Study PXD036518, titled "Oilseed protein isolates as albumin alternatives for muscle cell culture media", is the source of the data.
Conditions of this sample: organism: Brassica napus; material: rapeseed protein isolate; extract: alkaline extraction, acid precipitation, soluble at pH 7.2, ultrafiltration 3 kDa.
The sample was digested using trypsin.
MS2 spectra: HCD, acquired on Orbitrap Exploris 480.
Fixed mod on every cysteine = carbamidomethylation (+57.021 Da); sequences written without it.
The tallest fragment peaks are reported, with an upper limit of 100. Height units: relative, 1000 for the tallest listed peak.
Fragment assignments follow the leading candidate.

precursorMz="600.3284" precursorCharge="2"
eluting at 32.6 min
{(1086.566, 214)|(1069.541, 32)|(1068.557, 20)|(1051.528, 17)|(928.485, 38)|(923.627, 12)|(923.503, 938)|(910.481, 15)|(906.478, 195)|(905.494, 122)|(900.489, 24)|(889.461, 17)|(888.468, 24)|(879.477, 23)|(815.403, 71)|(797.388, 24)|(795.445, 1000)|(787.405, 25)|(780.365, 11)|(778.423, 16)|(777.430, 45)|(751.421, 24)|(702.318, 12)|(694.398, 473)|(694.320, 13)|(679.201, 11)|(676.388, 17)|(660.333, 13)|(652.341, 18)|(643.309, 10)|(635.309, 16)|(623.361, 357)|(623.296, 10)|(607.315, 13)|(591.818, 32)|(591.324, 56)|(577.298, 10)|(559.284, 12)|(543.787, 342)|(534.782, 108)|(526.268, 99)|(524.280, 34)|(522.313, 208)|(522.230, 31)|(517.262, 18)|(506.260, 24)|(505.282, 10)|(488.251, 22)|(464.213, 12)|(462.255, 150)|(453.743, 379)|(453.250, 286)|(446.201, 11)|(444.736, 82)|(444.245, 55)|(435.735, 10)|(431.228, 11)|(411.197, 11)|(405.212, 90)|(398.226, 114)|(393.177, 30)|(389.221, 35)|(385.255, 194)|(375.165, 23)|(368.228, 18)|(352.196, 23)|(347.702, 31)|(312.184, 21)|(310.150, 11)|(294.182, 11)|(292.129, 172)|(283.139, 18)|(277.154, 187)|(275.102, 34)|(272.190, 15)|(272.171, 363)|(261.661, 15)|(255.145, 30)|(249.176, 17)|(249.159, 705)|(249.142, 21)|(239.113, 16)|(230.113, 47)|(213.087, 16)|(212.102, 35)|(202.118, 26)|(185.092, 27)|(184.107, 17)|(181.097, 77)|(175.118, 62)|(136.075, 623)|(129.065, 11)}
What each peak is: 175.118 is y1, 272.171 is y2, 385.255 is y3, 522.313 is y4, 623.361 is y5, 312.184 is y5++, 694.398 is y6, 347.702 is y6++, 795.445 is y7, 398.226 is y7++, 923.503 is y8, 462.255 is y8++, 1086.566 is y9, 543.787 is y9++, 277.154 is b2, 405.212 is b3, 506.260 is b4, 577.298 is b5, 815.403 is b7, 928.485 is b8, 255.145 is y2-NH3, 368.228 is y3-NH3, 505.282 is y4-NH3, 676.388 is y6-H2O, 777.430 is y7-H2O, 778.423 is y7-NH3, 389.221 is y7-H2O++, 905.494 is y8-H2O, 906.478 is y8-NH3, 453.250 is y8-H2O++, 453.743 is y8-NH3++, 1068.557 is y9-H2O, 1069.541 is y9-NH3, 534.782 is y9-H2O++, 488.251 is b4-H2O, 559.284 is b5-H2O, 660.333 is b6-H2O, 797.388 is b7-H2O, 910.481 is b8-H2O, 249.159 is a2, 787.405 is a7, 900.489 is a8, 591.324 is p-H2O++, 591.818 is p-NH3++, 202.118 is int(QT-CO), 212.102 is int(QT-H2O), 230.113 is int(QT), 239.113 is int(TH), 292.129 is int(YQ), 310.150 is int(ATH), 352.196 is int(THL), 375.165 is int(YQT-H2O), 393.177 is int(YQT), 411.197 is int(TATH), 464.213 is int(YQTA), 136.075 is imm. Y
Sequences that fit:
- IYQTATHLPR, almost certain, 99%
Modifications: none; Theoretical neutral mass: 1198.6459 Da; Share of listed intensity explained: 90%; Bond coverage: 9 of 9; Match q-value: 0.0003; Neutral mass: 1198.642 Da